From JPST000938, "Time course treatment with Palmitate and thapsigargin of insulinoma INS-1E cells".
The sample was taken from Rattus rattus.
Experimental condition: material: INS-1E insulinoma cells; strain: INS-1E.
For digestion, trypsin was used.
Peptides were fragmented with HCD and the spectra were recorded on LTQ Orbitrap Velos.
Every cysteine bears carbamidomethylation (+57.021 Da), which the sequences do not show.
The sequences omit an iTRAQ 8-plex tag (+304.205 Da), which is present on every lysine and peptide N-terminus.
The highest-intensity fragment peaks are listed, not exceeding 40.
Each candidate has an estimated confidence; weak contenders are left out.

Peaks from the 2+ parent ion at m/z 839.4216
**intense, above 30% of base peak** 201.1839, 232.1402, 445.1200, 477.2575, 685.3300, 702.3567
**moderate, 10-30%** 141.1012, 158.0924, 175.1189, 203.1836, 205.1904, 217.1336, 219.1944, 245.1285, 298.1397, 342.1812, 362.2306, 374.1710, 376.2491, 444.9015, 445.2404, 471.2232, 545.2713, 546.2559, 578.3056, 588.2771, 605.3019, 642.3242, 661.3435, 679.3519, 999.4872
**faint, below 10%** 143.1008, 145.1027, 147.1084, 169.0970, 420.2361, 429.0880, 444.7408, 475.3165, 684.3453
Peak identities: y1 = 175.1189, y2 = 232.1402, y5 = 605.3019, y6 = 702.3567, y9 = 999.4872, b1 = 362.2306, b2 = 477.2575, b3 = 578.3056, b4 = 679.3519, y1-NH3 = 158.0924, y5-NH3 = 588.2771, y6-H2O = 684.3453, y6-NH3 = 685.3300, b4-H2O = 661.3435, internal PA-CO = 141.1012, internal PA = 169.0970, internal PF-CO = 217.1336, internal PF = 245.1285, internal PAE = 298.1397, internal PPF = 342.1812, internal PFE = 374.1710, internal EPPF = 471.2232
Matches:
#1 GDTTPAEPPFEGR, 0.99
Monoisotopic mass: 1676.8313 Da; Precursor error: -1.6 ppm; Matched intensity: 62%; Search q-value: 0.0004; Source protein: Basal cell adhesion molecule (Bcam, Q9ESS6); Residues: 484-496; Order taken from the database: P5-E7, P9-E11